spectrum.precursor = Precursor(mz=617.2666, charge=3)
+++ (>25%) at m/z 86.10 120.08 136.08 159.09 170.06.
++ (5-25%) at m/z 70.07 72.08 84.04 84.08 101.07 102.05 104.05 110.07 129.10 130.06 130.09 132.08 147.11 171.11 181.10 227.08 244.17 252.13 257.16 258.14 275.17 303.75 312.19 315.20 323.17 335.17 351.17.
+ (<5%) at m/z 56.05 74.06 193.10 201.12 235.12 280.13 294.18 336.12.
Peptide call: WGYDEPHEDMMALQK (0.60)
Precursor neutral mass: 1848.778 Da
What each peak is: 86.10 is immonium L/I, 159.09 is immonium W, 136.08 is immonium Y, 147.11 is y1, 129.10 is y1-H2O, 70.07 is immonium P, 104.05 is immonium M, 101.07 is immonium Q, 258.14 is y2-NH3, 84.04 is immonium E-H2O, 102.05 is immonium E, 84.08 is immonium K-NH3, 130.09 is y1-NH3, 110.07 is immonium H, 275.17 is y2, 257.16 is y2-H2O, 74.06 is y1 2+, 235.12 is int PH, 336.12 is int GYD

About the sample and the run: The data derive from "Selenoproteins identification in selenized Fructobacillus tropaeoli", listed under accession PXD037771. Sample: Fructobacillus tropaeoli. Sample details: strain: CRL 2034; material: cell-free extract; medium: MRSf; time: 24 h growth; extract: size-exclusion chromatography selenium peak fraction, trypsin digest. The peptides result from digestion with trypsin. The spectra come from Q Exactive HF, and fragmentation was by HCD.